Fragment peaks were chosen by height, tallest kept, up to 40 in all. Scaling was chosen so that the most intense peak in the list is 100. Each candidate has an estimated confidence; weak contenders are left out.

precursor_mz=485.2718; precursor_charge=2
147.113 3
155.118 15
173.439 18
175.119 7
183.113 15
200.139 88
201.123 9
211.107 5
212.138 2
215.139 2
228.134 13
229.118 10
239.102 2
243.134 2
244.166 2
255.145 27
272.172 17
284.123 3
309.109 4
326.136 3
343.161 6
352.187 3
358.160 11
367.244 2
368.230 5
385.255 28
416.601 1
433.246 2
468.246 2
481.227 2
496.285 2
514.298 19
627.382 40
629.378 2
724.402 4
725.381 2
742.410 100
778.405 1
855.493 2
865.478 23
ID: NIDLELPR (near certain, 99%)
PTMs: none
Explained intensity: 80%
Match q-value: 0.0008
Protein: UvrABC system protein A (uvrA, Q180Q9)
Residues: 17-24
Taxon: Clostridioides difficile
Assigned peaks: 175.119 (y1); 272.172 (y2); 385.255 (y3); 514.298 (y4); 627.382 (y5); 742.410 (y6); 855.493 (y7); 228.134 (b2); 343.161 (b3); 255.145 (y2-NH3); 367.244 (y3-H2O); 368.230 (y3-NH3); 496.285 (y4-H2O); 724.402 (y6-H2O); 725.381 (y6-NH3); 211.107 (b2-NH3); 326.136 (b3-NH3); 778.405 (b7-NH3); 200.139 (a2); 201.123 (int(ID-CO)); 215.139 (int(LE-CO)); 229.118 (int(ID)); 243.134 (int(LE)); 358.160 (int(DLE))

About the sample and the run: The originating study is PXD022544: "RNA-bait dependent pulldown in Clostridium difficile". Derived from Clostridioides difficile 630. The digest was prepared with trypsin. Instrument: Orbitrap Fusion, HCD.